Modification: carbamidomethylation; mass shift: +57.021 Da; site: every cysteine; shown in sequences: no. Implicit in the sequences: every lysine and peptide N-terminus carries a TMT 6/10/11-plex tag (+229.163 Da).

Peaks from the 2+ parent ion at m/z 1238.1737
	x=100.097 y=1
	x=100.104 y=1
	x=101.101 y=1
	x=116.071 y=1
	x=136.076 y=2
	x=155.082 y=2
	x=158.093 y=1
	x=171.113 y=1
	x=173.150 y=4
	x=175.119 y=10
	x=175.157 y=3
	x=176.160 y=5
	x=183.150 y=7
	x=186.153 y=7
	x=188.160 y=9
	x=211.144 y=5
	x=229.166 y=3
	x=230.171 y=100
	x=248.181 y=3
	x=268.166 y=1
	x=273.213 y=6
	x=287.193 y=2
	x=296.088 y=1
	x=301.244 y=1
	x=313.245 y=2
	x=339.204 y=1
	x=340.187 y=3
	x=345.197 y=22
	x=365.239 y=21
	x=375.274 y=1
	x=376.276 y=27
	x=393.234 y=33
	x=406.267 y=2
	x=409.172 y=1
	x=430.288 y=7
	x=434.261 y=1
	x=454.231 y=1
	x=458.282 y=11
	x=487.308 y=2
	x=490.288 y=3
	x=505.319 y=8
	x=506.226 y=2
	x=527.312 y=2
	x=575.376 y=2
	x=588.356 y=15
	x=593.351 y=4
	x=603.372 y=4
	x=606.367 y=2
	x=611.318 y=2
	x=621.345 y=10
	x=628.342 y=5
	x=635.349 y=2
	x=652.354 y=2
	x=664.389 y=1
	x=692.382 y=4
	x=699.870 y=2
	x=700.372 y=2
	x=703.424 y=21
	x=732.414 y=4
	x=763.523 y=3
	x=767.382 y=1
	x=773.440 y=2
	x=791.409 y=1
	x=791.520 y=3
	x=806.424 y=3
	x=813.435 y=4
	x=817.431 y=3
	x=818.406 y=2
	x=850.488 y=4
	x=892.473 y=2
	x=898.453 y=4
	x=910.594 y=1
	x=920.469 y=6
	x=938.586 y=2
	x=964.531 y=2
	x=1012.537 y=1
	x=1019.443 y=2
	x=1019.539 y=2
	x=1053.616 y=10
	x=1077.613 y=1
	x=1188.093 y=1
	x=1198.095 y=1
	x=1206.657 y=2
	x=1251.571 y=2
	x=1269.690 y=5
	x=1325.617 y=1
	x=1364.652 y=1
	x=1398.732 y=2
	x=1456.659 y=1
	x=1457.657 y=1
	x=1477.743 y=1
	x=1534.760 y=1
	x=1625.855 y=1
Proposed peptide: GFKFDTDELNFPTEK (prob. 0.99)
Protein match: Sodium/potassium-transporting ATPase subunit alpha-2 (Atp1a2, Q6PIE5) | Protein's organism: Mus musculus | Measured neutral mass: 2474.333 Da | Order not fixed by the main ion series: T6-D7
Assigned peaks: [(376.276, "y1"), (505.319, "y2"), (606.367, "y3"), (703.424, "y4"), (850.488, "y5"), (964.531, "y6"), (1077.613, "y7"), (1206.657, "y8"), (287.193, "b1"), (434.261, "b2"), (791.520, "b3"), (938.586, "b4"), (1053.616, "b5"), (1269.690, "b7"), (635.349, "b7²⁺"), (1398.732, "b8"), (699.870, "b8²⁺"), (1625.855, "b10"), (813.435, "b10²⁺"), (487.308, "y2-H2O"), (588.356, "y3-H2O"), (1012.537, "y13-H2O²⁺"), (406.267, "a2"), (763.523, "a3"), (910.594, "a4"), (230.171, "cleaved tag"), (700.372, "b8²⁺ isotope")]

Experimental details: Source organism: Mus musculus. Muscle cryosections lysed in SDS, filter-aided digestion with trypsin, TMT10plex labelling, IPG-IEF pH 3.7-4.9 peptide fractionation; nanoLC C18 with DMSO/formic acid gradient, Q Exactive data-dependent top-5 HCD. Sample conditions: strain: C57BL/6 background; material: tibialis anterior muscle; health: mixed: healthy and Duchenne muscular dystrophy models; multiplexed genotypes: wild type, mdx, mdx52 (3 mice each); fraction: IEF fraction 43. Enzyme: trypsin. Spectra from Q Exactive, fragmentation method HCD.